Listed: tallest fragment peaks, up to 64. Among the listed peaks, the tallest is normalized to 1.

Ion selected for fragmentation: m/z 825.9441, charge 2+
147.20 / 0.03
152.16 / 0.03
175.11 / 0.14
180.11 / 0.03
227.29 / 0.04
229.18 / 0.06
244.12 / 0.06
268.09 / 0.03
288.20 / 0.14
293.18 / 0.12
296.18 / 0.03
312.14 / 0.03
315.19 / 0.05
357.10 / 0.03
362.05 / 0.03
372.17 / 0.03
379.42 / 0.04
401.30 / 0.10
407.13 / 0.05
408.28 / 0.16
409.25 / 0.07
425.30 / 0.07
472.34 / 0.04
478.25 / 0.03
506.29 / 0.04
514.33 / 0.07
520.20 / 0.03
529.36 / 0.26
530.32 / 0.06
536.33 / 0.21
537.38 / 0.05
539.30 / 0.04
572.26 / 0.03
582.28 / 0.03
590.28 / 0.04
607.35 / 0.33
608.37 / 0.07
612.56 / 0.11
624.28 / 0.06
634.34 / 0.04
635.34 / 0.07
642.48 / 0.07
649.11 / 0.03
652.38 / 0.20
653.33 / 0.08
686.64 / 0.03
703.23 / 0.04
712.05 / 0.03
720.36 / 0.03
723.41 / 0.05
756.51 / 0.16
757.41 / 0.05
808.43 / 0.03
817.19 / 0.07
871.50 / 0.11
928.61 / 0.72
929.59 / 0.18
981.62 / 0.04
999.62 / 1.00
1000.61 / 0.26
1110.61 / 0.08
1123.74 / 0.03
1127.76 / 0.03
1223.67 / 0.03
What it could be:
1) LLD(-h2o)QAEAGDNIGALLR [medium]
2) LLDQAE(-h2o)AGDNIGALLR [very low]
The fragments leave the site open.
Protein's organism: Ruminiclostridium cellulolyticum | Measured neutral mass: 1649.874 Da
Peak identities, taking the likeliest candidate: 175.11 y1 | 288.20 y2 | 401.30 y3 | 472.34 y4 | 529.36 y5 | 642.48 y6 | 756.51 y7 | 871.50 y8 | 928.61 y9 | 999.62 y10 | 227.29 b2 | 652.38 b6 | 723.41 b7 | 1110.61 y11-H2O | 506.29 b5-NH3 | 634.34 b6-H2O | 635.34 b6-NH3 | 296.18 a3 | 624.28 a6 | 530.32 y5 isotope | 653.33 b6 isotope | 757.41 y7 isotope | 929.59 y9 isotope | 1000.61 y10 isotope

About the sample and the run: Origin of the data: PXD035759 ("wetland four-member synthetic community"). A four-species synthetic wetland community (cellulolytic fermenter, sulfate reducer, hydrogenotrophic and acetoclastic methanogens) was grown on cellulose for 7 days, with or without daily sulfate addition, to study cross-feeding and the response to sulfate intrusion. Recorded for this sample: organism: Ruminiclostridium cellulolyticum + Desulfovibrio vulgaris + Methanospirillum hungatei + Methanosaeta concilii; strain: H10 + Hildenborough + JF-1 + GP6; material: cells (quad-culture cell pellet); medium: modified VM medium with 10 g/L cellulose. The proteins had been digested by trypsin. Acquired on LTQ Orbitrap Elite with HCD. Fragments were measured at unit resolution, so match them within 0.5 m/z.